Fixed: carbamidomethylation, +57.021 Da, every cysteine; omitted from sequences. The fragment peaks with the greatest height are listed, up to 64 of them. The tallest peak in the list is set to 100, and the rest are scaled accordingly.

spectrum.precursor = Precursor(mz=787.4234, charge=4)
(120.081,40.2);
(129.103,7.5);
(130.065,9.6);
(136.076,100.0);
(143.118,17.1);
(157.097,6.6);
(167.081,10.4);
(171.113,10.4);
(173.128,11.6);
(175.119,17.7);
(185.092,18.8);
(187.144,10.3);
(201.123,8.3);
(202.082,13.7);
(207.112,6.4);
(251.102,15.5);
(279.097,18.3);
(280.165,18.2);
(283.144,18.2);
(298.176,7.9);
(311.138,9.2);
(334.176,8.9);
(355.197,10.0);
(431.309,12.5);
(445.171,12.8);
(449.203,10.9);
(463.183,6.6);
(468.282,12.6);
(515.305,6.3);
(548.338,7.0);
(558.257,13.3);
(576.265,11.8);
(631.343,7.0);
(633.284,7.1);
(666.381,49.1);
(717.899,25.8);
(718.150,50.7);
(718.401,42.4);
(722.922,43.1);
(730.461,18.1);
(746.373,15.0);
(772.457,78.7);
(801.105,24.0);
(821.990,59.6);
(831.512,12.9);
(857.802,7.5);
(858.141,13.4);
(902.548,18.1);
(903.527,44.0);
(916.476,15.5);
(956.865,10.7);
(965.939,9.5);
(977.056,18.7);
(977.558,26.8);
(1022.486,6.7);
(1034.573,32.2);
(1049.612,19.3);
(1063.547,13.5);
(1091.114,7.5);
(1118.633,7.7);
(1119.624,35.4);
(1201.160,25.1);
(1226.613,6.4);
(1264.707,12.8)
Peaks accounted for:
120.081,imm F
136.076,imm Y
143.118,internal-IG-28
157.097,internal-PS-28
167.081,internal-PS-18
171.113,internal-IG
173.128,internal-SI-28
175.119,y1
185.092,internal-PS
201.123,internal-SI
251.102,a2
279.097,b2
280.165,internal-PSI-18
283.144,internal-FY-28
298.176,internal-PSI
311.138,internal-FY
334.176,internal-GIY
355.197,internal-PSIG
431.309,y3
445.171,b4-18
449.203,internal-YGLD
463.183,b4
468.282,internal-PSIGI
515.305,y14^3+
558.257,b5-18
576.265,b5
631.343,internal-PSIGIY
633.284,b6
666.381,y12^2+
717.899,y26^4+
718.150,y26^4+ iso1
718.401,y26^4+ iso2
722.922,y13^2+
730.461,y6
746.373,b7
772.457,y14^2+
801.105,y21^3+
821.990,y15^2+
857.802,y23^3+
858.141,y23^3+ iso1
903.527,y16^2+
956.865,y26^3+
977.056,y17^2+
977.558,y17^2+ iso1
1034.573,y18^2+
1063.547,b19^2+
1091.114,y19^2+
1118.633,y10
1119.624,y20^2+
1201.160,y21^2+
Possible sequences:
1) YDPSIGIYGLDFYVVLGRPGFSIADKKR (prob. 99%)
Mods: none
Precursor error: +1.4 ppm
Intensity explained: 88%
Protein match: Large ribosomal subunit protein uL5 (RPL11, P62913)
Protein positions: 119-146
Species: Homo sapiens
Measured neutral mass: 3145.664 Da

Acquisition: The biological material was derived from Homo sapiens. Conditions of this sample: extract: K-GG peptide immunoprecipitation; dose: 15 mg protein input. The peptides come from proteins digested with trypsin. Fragmentation method: HCD.